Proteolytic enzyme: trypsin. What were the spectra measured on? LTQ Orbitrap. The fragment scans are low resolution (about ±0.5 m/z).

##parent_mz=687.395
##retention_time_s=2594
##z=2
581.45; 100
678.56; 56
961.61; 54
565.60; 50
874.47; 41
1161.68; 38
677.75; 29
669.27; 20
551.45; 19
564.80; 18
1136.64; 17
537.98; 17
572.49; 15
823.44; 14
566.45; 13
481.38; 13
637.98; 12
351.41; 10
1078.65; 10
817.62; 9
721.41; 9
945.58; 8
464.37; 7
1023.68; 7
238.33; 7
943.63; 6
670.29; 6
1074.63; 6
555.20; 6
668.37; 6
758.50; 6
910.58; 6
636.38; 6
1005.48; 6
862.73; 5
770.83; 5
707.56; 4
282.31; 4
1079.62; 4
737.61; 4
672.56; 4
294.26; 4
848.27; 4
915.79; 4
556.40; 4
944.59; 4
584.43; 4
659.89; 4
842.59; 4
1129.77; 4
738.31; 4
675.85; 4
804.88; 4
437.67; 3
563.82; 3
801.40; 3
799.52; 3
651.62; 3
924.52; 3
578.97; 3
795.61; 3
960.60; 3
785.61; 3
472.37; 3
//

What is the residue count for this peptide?
Its length is 13 residues.

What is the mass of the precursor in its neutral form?
The m/z less the proton mass (1.00728), all multiplied by 2, is 1372.775 Da.

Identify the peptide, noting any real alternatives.
VISLSGEHSIIGR(+6)
Estimated confidence: confident

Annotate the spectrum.
238.33 is y2 | 351.41 is y3 | 464.37 is y4 | 551.45 is y5 | 817.62 is y7 | 874.47 is y8 | 961.61 is y9 | 481.38 is y9 2+ | 1074.63 is y10 | 537.98 is y10 2+ | 1161.68 is y11 | 581.45 is y11 2+ | 637.98 is y12 2+ | 823.44 is b8 | 910.58 is b9 | 1023.68 is b10 | 1136.64 is b11 | 799.52 is y7-H2O | 943.63 is y9-H2O | 572.49 is y11-H2O 2+ | 282.31 is b3-H2O | 668.37 is b7-H2O | 1005.48 is b10-H2O | 678.56 is parent-H2O 2+

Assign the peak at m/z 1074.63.
The identity of the m/z 1074.63 peak is y10: the last 10 residues (LSGEHSIIGR), charge 1+.

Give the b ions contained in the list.
b8, b9, b10 and b11.

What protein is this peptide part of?
Superoxide dismutase [Cu-Zn] (Sod1, P08228), residues 104 to 116.